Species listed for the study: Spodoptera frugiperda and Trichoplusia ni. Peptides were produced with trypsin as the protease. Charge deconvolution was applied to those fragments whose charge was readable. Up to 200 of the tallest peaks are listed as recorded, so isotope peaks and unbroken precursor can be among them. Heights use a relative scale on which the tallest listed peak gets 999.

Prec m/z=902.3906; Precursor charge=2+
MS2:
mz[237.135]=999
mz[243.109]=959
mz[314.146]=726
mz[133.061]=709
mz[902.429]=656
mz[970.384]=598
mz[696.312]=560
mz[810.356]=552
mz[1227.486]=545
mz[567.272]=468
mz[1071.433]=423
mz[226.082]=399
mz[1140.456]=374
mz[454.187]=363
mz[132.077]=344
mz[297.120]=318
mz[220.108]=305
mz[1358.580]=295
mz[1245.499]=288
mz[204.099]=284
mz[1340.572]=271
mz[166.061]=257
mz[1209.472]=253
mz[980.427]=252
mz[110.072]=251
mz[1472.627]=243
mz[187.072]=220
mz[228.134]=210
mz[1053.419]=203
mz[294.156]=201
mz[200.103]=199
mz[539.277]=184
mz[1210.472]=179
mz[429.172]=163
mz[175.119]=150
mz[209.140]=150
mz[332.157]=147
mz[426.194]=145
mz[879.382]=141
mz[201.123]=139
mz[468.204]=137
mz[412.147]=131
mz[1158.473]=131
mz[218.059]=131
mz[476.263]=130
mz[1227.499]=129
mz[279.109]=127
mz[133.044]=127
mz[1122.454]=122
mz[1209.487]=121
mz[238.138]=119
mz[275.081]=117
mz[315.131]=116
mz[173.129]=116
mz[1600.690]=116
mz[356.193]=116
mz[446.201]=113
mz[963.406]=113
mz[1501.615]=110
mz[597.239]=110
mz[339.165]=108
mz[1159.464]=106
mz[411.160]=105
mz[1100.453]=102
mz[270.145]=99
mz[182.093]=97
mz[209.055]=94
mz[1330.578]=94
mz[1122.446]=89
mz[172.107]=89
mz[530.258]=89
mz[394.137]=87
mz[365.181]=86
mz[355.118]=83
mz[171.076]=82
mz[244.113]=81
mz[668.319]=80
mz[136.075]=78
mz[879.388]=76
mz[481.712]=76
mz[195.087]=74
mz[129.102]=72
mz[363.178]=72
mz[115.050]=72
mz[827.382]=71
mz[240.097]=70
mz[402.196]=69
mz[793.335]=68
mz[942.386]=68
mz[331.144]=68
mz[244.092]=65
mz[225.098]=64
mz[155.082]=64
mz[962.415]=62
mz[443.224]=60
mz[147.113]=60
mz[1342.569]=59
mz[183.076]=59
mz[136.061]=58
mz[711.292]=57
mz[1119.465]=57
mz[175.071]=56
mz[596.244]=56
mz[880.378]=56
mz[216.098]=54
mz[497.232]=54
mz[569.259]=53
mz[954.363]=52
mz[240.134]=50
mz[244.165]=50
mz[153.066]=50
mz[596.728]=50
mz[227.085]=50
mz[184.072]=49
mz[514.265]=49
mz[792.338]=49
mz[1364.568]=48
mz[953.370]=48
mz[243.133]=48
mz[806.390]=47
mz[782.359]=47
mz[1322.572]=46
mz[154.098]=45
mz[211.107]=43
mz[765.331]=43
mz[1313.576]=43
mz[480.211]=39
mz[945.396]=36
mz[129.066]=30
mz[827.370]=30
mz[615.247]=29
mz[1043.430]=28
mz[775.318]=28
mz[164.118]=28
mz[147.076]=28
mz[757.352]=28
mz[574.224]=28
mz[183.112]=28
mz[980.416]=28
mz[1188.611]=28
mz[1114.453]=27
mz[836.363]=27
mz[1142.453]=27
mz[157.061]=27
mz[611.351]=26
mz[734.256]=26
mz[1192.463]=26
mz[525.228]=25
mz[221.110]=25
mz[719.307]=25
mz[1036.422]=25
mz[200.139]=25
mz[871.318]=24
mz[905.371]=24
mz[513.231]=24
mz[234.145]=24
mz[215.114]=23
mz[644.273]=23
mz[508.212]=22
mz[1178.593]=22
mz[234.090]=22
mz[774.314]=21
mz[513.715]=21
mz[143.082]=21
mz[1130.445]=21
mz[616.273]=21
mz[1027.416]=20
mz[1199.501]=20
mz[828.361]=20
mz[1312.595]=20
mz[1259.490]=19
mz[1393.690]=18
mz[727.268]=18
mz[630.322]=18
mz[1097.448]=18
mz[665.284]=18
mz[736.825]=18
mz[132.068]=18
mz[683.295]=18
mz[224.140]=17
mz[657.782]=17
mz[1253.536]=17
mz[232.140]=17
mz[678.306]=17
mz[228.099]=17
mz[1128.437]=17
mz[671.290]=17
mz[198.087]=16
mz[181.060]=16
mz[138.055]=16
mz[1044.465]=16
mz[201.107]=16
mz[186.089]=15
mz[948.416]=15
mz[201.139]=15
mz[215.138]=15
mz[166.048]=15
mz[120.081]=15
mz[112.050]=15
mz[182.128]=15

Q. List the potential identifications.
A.
- VHGC[Carbamidomethyl]IENC[Carbamidomethyl]TSSLNQAN [99%]

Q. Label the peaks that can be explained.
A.
| m/z | ion |
|---|---|
| 110.072 | immonium H |
| 115.050 | y(1)-H2O |
| 133.044 | immonium C(cam) |
| 133.061 | y(1) |
| 147.076 | int(SS-CO) |
| 157.061 | int(SS-H2O) |
| 172.107 | int(QA-CO) |
| 173.129 | int(SL-CO) |
| 175.071 | int(SS) |
| 183.112 | int(SL-H2O) |
| 186.089 | y(2)-H2O |
| 187.072 | y(2)-NH3 |
| 195.087 | int(HG) |
| 200.103 | int(QA) |
| 200.139 | int(LN-CO) |
| 201.107 | int(QA)+i |
| 201.123 | int(SL) |
| 204.099 | y(2) |
| 209.140 | a(2) |
| 215.114 | int(NQ-CO) |
| 215.138 | int(IE-CO) |
| 216.098 | int(EN-CO) |
| 218.059 | int(GC[Carbamidomethyl]) |
| 226.082 | int(EN-H2O) |
| 227.085 | int(EN-H2O)+i |
| 228.134 | int(LN) |
| 237.135 | b(2) |
| 238.138 | b(2)+i |
| 243.109 | int(NQ) |
| 243.133 | int(IE) |
| 244.092 | int(EN) |
| 244.113 | int(NQ)+i |
| 275.081 | int(NC[Carbamidomethyl]) |
| 294.156 | b(3) |
| 314.146 | y(3)-H2O |
| 315.131 | y(3)-NH3 |
| 331.144 | int(GC[Carbamidomethyl]I) |
| 332.157 | y(3) |
| 355.118 | int(HGC[Carbamidomethyl]) |
| 356.193 | int(LNQ) |
| 402.196 | int(SSLN) |
| 426.194 | a(4) |
| 429.172 | y(4)-NH3 |
| 443.224 | int(SLNQ) |
| 446.201 | y(4) |
| 454.187 | b(4) |
| 468.204 | int(HGC[Carbamidomethyl]I) |
| 539.277 | a(5) |
| 567.272 | b(5) |
| 668.319 | a(6) |
| 678.306 | b(6)-H2O |
| 696.312 | b(6) |
| 782.359 | a(7) |
| 792.338 | b(7)-H2O |
| 793.335 | b(7)-NH3 |
| 810.356 | b(7) |
| 836.363 | b(15)^2 |
| 942.386 | a(8) |
| 953.370 | b(8)-NH3 |
| 970.384 | b(8) |
| 1053.419 | b(9)-H2O |
| 1071.433 | b(9) |
| 1140.456 | b(10)-H2O |
| 1158.473 | b(10) |
| 1227.486 | b(11)-H2O |
| 1245.499 | b(11) |
| 1340.572 | b(12)-H2O |
| 1358.580 | b(12) |
| 1472.627 | b(13) |
| 1600.690 | b(14) |

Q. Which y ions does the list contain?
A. y1, y2, y3 and y4.

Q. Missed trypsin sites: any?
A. No site was missed.